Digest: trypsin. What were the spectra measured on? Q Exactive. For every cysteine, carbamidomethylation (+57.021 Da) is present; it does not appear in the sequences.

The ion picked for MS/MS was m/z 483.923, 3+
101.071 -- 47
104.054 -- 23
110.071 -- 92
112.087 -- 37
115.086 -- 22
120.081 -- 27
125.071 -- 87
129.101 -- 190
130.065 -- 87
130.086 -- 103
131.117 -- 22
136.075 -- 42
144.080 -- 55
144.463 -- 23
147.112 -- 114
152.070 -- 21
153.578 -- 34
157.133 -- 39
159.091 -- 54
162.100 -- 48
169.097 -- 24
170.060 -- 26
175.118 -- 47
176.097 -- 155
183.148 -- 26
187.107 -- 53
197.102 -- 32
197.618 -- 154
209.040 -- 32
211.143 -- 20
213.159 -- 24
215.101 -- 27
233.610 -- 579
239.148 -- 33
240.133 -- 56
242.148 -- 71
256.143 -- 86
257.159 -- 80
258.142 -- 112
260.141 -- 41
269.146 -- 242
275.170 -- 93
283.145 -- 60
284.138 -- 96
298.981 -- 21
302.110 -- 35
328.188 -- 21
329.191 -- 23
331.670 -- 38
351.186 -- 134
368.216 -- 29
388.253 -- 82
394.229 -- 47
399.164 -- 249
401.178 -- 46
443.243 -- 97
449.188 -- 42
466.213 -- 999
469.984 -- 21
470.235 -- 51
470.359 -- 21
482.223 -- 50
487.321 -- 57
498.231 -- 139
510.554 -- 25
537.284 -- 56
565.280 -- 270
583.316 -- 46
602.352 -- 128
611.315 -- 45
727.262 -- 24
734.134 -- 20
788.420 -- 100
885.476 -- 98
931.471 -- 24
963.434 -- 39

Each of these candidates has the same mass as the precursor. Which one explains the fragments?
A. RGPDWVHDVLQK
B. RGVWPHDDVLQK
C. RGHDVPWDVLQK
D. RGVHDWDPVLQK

Answer: C

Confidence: 99%
Fragment assignments:
ion	m/z
Imm-Q	101.071
Imm-H	110.071
Imm-R-NH3	112.087
y1-H2O	129.101
y1-NH3	130.086
y1	147.112
Imm-W	159.091
b3 2+	176.097
int DV-CO	187.107
b2-NH3	197.102
int VL	213.159
int DV	215.101
b4 2+	233.610
int LQ	242.148
int PW-CO	256.143
y2-H2O	257.159
y2-NH3	258.142
y2	275.170
b5 2+	283.145
int PW	284.138
int WD	302.110
int DVL	328.188
b6 2+	331.670
b3	351.186
y3	388.253
int PWD	399.164
int WDV	401.178
y7 2+	443.243
b4-NH3	449.188
b4	466.213
b8 2+	482.223
y4	487.321
int DVPW	498.231
a5	537.284
b5	565.280
y5	602.352
int PWDVL	611.315
y6	788.420
y7	885.476
b8	963.434